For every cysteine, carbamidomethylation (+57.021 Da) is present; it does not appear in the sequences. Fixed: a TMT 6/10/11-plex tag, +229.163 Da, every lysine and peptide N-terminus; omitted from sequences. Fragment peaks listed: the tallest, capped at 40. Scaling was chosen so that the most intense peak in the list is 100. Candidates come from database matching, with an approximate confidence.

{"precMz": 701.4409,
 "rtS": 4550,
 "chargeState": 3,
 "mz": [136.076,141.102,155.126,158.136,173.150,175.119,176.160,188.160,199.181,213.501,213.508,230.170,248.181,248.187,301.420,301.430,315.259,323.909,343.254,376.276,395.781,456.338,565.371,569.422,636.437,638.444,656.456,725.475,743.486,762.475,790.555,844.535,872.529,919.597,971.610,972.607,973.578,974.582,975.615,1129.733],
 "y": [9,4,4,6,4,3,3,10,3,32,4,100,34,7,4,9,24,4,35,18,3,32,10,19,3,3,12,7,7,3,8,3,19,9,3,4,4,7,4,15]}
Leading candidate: LLLSSETPIEGKK, 99%
Calculated monoisotopic mass: 2101.2967 Da
Precursor error: +2.0 ppm
Bonds covered: 10 of 12
From protein: Adipocyte plasma membrane-associated protein (Apmap, Q9D7N9)
Residues: 183-195
Protein's organism: Mus musculus
Neutral mass: 2101.301 Da
Order taken from the database: P8-I9, G11-K12
Marked peaks: cleaved tag 230.170; b_1 343.254; b_2 456.338; a_1 315.259; b_6 872.529; b_3 569.422; y_1 376.276; y_6 1129.733; b_4 656.456; y_6++ 565.371; y_4 919.597; y_3 790.555; b_5 743.486; b_5-H2O 725.475; b_7 973.578; b_4-H2O 638.444; y_3++ 395.781; a_6 844.535

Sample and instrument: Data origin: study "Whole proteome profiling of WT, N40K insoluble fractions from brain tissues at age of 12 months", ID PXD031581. The sample was obtained from Mus musculus. The protease used was trypsin. Data were collected with HCD fragmentation on Q Exactive HF.